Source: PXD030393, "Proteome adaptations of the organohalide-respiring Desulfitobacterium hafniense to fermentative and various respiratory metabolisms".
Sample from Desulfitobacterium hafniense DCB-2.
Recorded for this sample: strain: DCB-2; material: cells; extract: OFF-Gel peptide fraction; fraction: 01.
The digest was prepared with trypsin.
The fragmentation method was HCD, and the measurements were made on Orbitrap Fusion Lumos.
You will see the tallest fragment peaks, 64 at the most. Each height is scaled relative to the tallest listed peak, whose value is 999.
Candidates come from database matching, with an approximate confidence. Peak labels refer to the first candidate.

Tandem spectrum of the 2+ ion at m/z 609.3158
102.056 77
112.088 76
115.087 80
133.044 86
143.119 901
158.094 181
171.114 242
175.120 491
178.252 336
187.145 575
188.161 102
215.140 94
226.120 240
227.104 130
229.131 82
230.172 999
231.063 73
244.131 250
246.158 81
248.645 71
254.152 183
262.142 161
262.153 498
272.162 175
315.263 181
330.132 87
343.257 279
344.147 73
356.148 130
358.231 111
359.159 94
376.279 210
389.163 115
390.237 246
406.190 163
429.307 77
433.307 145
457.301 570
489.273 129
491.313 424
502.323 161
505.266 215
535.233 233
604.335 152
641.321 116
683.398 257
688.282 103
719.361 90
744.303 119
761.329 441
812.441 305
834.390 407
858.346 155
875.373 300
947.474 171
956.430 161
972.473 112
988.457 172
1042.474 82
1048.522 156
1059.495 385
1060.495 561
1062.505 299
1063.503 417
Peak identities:
| m/z | ion |
|---|---|
| 175.12 | y1 +R |
| 246.16 | y2 +A |
| 406.19 | y3 +C[Carbamidomethyl] |
| 535.23 | y4 +E |
| 761.33 | y6 +PE |
| 875.37 | y7 +N |
| 343.26 | b1 +[TMT6plex]-L |
| 457.30 | b2 +N |
| 683.40 | b4 +PE |
| 812.44 | b5 +E |
| 972.47 | b6 +C[Carbamidomethyl] |
| 158.09 | y1-NH3 |
| 229.13 | y2-NH3 |
| 389.16 | y3-NH3 |
| 744.30 | y6-NH3 |
| 858.35 | y7-NH3 |
| 315.26 | a1 |
| 429.31 | a2 |
| 356.15 | int. PEE |
| 102.06 | immonium E |
| 112.09 | immonium R-NH3 |
| 133.04 | immonium C(cam) |
| 230.17 | whole tag |
Match: [TMT6plex]-LNPEEC[Carbamidomethyl]AR (prob. 0.99)
Modifications: a TMT 6/10/11-plex tag on the N-terminus and carbamidomethylation on C6; Theoretical neutral mass: 1216.6073 Da; Precursor error: +8.0 ppm; Explained intensity: 37%; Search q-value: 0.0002; From protein: RNA binding S1 domain protein (Dhaf_1388, B8G2C6); Precursor neutral mass: 1216.617 Da; Order taken from the database: P3-E4